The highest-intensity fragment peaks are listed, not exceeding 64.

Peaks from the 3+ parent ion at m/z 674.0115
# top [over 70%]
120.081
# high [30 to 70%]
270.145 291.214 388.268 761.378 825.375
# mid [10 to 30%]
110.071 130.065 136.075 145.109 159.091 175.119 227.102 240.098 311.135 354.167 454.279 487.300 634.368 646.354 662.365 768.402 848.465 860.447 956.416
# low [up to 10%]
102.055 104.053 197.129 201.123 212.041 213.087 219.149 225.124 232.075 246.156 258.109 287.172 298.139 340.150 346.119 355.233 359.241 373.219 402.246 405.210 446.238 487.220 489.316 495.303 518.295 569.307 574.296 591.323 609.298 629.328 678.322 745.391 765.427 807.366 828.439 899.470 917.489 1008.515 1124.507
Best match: (itraq4)-TAEYSEMVSLFETPK(itraq4) [very strong, 99%]
Chemical formula: C85[13C]6H142N18[15N]2O29S | Calculated mass: 2019.0114 Da | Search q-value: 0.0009 | Measured neutral mass: 2019.013 Da
Assigned peaks: 291.214 = y(1); 388.268 = y(2); 489.316 = y(3); 765.427 = y(5); 246.156 = b(1); 446.238 = b(3); 609.298 = b(4); 825.375 = b(6); 956.416 = b(7); 678.322 = b(5)-H2O; 807.366 = b(6)-H2O; 1124.507 = b(9)-H2O; 102.055 = immonium E; 104.053 = immonium M; 120.081 = immonium F; 136.075 = immonium Y; 145.109 = whole tag

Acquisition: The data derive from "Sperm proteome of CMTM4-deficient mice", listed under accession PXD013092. Sample organism: Mus musculus. Sample conditions: material: sperm; itraq mix: Cmtm4 knockout and wild type. enzyme=trypsin. The instrument used was Q Exactive.